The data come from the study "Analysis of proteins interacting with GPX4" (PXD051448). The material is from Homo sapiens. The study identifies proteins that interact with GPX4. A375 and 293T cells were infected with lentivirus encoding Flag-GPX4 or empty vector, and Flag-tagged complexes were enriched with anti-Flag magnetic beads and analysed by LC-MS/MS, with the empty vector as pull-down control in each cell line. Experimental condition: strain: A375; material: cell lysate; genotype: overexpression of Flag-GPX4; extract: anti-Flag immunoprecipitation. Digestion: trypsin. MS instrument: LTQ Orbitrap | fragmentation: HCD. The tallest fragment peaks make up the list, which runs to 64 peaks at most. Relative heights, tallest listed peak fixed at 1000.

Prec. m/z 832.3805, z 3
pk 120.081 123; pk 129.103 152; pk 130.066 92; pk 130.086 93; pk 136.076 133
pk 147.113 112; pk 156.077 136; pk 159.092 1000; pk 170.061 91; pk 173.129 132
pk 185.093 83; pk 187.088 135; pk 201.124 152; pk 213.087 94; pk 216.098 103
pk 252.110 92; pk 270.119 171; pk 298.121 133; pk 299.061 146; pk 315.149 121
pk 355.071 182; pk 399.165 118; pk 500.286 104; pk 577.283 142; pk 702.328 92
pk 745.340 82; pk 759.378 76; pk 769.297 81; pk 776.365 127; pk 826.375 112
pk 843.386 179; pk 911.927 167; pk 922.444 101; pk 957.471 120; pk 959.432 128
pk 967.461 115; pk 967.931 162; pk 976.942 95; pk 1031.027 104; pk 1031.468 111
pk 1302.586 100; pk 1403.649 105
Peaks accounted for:
y(1) +H	156.077
y(2) +N	270.119
y(5) +GLH	577.283
y(7) +HE	843.386
y(11)	1302.586
y(12) +T	1403.649
y(12)++	702.328
y(14)++ +TF	826.375
y(16)++ +GN	911.927
y(2)-H2O	252.110
y(18)-NH3++	1031.468
b(2)-H2O	213.087
b(3)-H2O	399.165
int NT	216.098
immonium F	120.081
immonium W	159.092
Likeliest peptide: ETWQQGNTFTC(cam)SVLHEGLHNH - 90%
Molecular formula: C107H155N33O35S
Calculated monoisotopic mass: 2494.1084 Da
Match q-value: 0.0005
Neutral mass: 2494.120 Da
Specificity: one end was not made by the enzyme
Residues the ladder does not order: E1-Q5, G6-N7, T8-F9, C11-L14, H15-E16, G17-H19